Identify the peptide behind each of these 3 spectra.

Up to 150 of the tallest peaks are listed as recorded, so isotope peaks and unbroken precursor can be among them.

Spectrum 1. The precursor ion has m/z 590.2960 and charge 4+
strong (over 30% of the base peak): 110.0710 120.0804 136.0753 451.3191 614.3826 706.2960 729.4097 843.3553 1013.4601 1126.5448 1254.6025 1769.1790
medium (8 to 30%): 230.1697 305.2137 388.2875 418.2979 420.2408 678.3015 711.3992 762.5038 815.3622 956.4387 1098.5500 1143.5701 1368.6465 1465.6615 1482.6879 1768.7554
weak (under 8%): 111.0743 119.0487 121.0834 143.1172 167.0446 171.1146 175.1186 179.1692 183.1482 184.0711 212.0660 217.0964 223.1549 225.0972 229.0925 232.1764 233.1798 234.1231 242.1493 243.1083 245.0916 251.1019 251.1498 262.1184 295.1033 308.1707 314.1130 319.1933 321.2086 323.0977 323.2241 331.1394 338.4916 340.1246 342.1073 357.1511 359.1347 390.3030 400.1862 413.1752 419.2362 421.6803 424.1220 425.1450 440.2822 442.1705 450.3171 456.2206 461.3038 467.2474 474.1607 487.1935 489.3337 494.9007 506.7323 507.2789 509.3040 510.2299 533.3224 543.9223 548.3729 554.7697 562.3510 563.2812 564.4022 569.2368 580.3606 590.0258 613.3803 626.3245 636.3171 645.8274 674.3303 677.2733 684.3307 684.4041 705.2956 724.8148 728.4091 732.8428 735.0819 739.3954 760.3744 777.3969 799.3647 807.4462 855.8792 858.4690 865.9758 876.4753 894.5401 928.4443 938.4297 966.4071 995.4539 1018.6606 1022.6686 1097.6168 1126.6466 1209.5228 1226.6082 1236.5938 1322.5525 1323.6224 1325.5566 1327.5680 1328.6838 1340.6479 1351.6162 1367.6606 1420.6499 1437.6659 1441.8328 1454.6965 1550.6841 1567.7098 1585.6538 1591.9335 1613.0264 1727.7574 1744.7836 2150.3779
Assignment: [+304.2071]-DC[+45.9877]HHLGIQNNFDYK[+304.2071] [probable]
Protein match: Deoxynucleoside triphosphate triphosphohydrolase SAMHD1 (Samhd1, Q60710); Location: 351-364; Species: Mus musculus; Measured neutral mass: 2357.155 Da
Fragment ions:
mz,ion
110.0710,Imm-H
111.0743,Imm-H 13C
120.0804,Imm-F
121.0834,Imm-F 13C
136.0753,Imm-Y
223.1549,HL-CO internal
229.0925,NN internal
234.1231,NF-CO internal
242.1493,IQ internal
243.1083,QN internal
251.1498,HL internal
262.1184,NF internal
305.2137,intact tag
308.1707,HLG internal
338.4916,b6^3
357.1511,QNN internal
413.1752,b4-H2O^2
420.2408,b1
424.1220,C[+45.9877]HH internal
451.3191,y1
494.9007,b10^3
543.9223,b11^3
554.7697,b7-H2O^2
569.2368,b2
614.3826,y2
678.3015,a3
706.2960,b3
711.3992,y3-H2O
729.4097,y3
732.8428,b10-H2O^2
815.3622,a4
843.3553,b4
858.4690,y4-H2O
876.4753,y4
928.4443,a5
938.4297,b5-H2O
956.4387,b5
995.4539,b6-H2O
1013.4601,b6
1098.5500,a7
1126.5448,b7
1226.6082,a8
1236.5938,b8-H2O
1254.6025,b8
1328.6838,y8-NH3
1340.6479,a9
1351.6162,b9-NH3
1368.6465,b9
1454.6965,a10
1465.6615,b10-NH3
1482.6879,b10
1727.7574,b12-NH3
1744.7836,b12

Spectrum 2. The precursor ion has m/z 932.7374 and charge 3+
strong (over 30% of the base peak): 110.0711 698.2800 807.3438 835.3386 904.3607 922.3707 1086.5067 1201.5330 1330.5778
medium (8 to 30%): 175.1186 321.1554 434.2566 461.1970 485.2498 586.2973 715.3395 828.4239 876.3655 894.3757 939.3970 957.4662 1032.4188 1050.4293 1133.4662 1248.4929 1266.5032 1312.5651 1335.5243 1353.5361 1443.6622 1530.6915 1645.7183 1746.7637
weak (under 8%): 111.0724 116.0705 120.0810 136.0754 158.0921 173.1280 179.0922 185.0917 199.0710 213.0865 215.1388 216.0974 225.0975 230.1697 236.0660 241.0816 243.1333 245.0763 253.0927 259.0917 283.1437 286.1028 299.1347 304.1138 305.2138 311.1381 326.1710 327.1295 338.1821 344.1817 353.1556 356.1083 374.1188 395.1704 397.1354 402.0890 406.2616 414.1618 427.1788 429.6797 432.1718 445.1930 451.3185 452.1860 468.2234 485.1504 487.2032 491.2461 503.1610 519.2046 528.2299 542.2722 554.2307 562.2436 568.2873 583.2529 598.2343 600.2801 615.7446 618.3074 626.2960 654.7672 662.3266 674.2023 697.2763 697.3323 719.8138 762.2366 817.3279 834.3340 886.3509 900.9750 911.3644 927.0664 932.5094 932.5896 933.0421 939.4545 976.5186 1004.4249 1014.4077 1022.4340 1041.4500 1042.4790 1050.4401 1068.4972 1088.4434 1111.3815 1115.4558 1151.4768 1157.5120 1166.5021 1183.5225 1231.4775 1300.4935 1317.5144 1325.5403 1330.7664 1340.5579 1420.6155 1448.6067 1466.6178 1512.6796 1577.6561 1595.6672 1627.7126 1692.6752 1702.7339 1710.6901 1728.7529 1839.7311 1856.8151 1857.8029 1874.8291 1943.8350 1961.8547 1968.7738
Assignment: [+304.2071]-EC[+45.9877]DHSQTDSLEDEEIETFYR [probable]
Protein match: 1-phosphatidylinositol 4,5-bisphosphate phosphodiesterase delta-1 (Plcd1, Q8R3B1); Location: 187-206; Species: Mus musculus; Measured neutral mass: 2795.190 Da
Fragment ions:
mz,ion
110.0711,Imm-H
120.0810,Imm-F
136.0754,Imm-Y
158.0921,y1-NH3
175.1186,y1
215.1388,LE-CO internal
216.0974,SQ internal
225.0975,HS internal
241.0816,EE-H2O internal
243.1333,LE internal
245.0763,ED internal
253.0927,DH internal
259.0917,EE internal
283.1437,FY-CO internal
286.1028,TDS-H2O internal
304.1138,TDS internal
305.2138,intact tag
311.1381,FY internal
321.1554,y2-NH3
326.1710,IET-H2O internal
338.1821,y2
344.1817,IET internal
353.1556,HSQ internal
356.1083,EDE-H2O internal
374.1188,EDE internal
402.0890,C[+45.9877]DH internal
406.2616,a1
432.1718,SQTD internal
434.2566,b1
445.1930,DSLE internal
468.2234,y3-NH3
485.2498,y3
487.2032,LEDE internal
491.2461,IETF internal
503.1610,EDEE internal
568.2873,y4-H2O
583.2529,b2
586.2973,y4
697.3323,y5-H2O
698.2800,b3
715.3395,y5
807.3438,a4
817.3279,b4-H2O
828.4239,y6
835.3386,b4
894.3757,a5
904.3607,b5-H2O
911.3644,b13-H2O^2
922.3707,b5
927.0664,precursor-NH3^3
939.4545,y7-H2O
957.4662,y7
1022.4340,a6
1032.4188,b6-H2O
1050.4293,b6
1068.4972,y8-H2O
1086.5067,y8
1133.4662,b7-H2O
1151.4768,b7
1183.5225,y9-H2O
1201.5330,y9
1248.4929,b8-H2O
1266.5032,b8
1312.5651,y10-H2O
1325.5403,a9
1330.5778,y10
1335.5243,b9-H2O
1353.5361,b9
1443.6622,y11
1448.6067,b10-H2O
1466.6178,b10
1512.6796,y12-H2O
1530.6915,y12
1577.6561,b11-H2O
1595.6672,b11
1627.7126,y13-H2O
1645.7183,y13
1692.6752,b12-H2O
1710.6901,b12
1728.7529,y14-H2O
1746.7637,y14
1839.7311,b13
1856.8151,y15-H2O
1857.8029,y15-NH3
1874.8291,y15
1943.8350,y16-H2O
1961.8547,y16
1968.7738,b14

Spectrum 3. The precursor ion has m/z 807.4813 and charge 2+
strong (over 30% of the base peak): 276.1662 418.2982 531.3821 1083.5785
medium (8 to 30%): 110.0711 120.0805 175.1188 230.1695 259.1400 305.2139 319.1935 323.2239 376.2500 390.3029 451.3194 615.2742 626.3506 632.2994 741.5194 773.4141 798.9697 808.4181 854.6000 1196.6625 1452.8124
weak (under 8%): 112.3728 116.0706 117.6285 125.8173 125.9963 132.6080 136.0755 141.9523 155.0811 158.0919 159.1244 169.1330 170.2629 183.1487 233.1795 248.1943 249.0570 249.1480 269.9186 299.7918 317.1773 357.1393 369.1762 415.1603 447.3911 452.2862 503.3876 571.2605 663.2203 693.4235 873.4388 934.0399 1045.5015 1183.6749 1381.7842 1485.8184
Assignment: (+304.21)-LIPLLQGPSDTR [secure]
Mass error: +0.5 ppm; Protein match: Intermembrane lipid transfer protein VPS13B (Vps13b, Q80TY5); Location: 890-901; Species: Mus musculus; Measured neutral mass: 1612.948 Da; Order not shown by the fragments: P3-L4, G7-D10
Fragment ions:
mz,ion
155.0811,GP internal
158.0919,y1-NH3
175.1188,y1
259.1400,y2-NH3
276.1662,y2
305.2139,intact tag
357.1393,GPSD internal
390.3029,a1
418.2982,b1
452.2862,PLLQ internal
503.3876,a2
531.3821,b2
615.2742,y6-NH3
632.2994,y6
741.5194,b4
798.9697,precursor-NH3^2
854.6000,b5
873.4388,y8
1083.5785,y10
1196.6625,y11

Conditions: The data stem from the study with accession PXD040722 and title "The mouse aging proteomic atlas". Species: Mus musculus. Proteomic atlas of aging across eight mouse tissues (aorta, brain, heart, kidney, liver, lung, gastrocnemius muscle, abdominal skin) from male mice aged 6, 15, 24 and 30 months, with 4 biological replicates per age. Whole-tissue lysates and, for five tissues, a low-soluble protein-enriched fraction were analysed with TMT16plex labelling, so each multiplexed run combines all ages. Conditions of this sample: strain: C57BL/6J; genotype: wild type; mixed in run: ages 6, 15, 24 and 30 months. The digesting enzyme was trypsin. Acquisition was done on Orbitrap Fusion Lumos.